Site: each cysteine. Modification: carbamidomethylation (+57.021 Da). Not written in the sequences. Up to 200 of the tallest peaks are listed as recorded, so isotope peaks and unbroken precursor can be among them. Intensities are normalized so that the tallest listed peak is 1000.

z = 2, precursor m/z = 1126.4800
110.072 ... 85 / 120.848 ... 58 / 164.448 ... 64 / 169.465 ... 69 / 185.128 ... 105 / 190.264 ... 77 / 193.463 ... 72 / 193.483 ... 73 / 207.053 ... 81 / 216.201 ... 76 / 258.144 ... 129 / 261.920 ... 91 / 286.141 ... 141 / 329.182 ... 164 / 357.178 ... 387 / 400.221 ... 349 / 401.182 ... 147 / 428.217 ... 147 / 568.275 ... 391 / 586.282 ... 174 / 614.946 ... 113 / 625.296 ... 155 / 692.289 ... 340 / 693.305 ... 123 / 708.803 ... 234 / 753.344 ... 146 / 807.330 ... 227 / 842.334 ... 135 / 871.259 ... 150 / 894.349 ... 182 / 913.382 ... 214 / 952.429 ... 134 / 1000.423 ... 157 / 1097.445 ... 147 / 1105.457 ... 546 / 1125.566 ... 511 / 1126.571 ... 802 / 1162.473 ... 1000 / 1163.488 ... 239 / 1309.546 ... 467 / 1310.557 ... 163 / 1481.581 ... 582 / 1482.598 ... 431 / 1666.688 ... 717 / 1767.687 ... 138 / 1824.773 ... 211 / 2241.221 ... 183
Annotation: 401.182 y4 | 692.289 y7 | 807.330 y8 | 894.349 y9 | 1105.457 y11 | 1162.473 y12 | 1309.546 y13 | 1481.581 y15 | 1666.688 y17 | 1767.687 y18 | 1824.773 y19 | 286.141 b3 | 357.178 b4 | 428.217 b5 | 586.282 b7 | 568.275 b7-H2O | 625.296 b8-H2O | 753.344 b9-H2O | 258.144 a3 | 329.182 a4 | 400.221 a5 | 185.128 int LA | 110.072 immonium H | 1310.557 y13 M+1
Putative peptide: N[+0.9840]GLAAGTGQGDFGPNSDGSFHASS [near certain]
Modifications: deamidation on N1 | Elemental formula: C93H134N28O38 | Monoisotopic mass: 2250.9414 Da | Precursor error: +1.8 ppm | Cleavages seen: 13 of 23 | From protein: IgG receptor FcRn large subunit p51 (FCGRT, P55899) | Measured neutral mass: 2250.945 Da

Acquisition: Sample organism: Homo sapiens. Peptides were fragmented with HCD.